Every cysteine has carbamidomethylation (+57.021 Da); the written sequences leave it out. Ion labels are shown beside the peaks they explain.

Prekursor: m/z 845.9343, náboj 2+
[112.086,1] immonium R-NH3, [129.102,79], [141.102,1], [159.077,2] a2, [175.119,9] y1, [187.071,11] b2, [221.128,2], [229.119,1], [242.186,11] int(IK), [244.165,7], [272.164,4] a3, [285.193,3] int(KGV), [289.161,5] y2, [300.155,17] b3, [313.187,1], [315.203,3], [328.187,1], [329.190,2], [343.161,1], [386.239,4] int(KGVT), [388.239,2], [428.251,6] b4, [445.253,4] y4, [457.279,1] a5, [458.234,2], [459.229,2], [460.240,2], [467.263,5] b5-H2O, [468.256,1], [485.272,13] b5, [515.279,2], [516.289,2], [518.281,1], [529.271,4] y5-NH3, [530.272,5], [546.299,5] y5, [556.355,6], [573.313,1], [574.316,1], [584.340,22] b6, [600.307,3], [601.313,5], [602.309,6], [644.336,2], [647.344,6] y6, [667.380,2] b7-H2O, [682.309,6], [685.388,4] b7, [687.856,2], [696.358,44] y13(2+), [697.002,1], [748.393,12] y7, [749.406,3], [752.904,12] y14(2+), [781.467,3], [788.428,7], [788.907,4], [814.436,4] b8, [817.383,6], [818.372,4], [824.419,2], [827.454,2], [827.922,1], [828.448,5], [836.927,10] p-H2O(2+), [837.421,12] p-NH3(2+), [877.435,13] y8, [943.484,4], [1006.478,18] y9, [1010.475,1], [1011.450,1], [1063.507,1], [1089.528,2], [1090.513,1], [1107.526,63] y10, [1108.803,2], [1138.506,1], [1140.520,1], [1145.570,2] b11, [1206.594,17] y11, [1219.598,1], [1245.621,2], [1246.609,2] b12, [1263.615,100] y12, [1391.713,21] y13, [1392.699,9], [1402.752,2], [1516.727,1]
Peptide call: DAIKGVTEETTTGVNR (99%)
Modified residues: none
Calculated mass: 1689.8533 Da
Precursor error: +0.4 ppm
Explained intensity: 68%
Bond coverage: 13 of 15
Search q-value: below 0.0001
Measured neutral mass: 1689.854 Da
Order not shown by the fragments: D1-A2, G13-V14

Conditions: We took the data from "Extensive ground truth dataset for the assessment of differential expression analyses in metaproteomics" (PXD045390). Enzyme used for proteolysis: trypsin. Acquisition details: instrument Orbitrap Exploris 480, fragmentation HCD.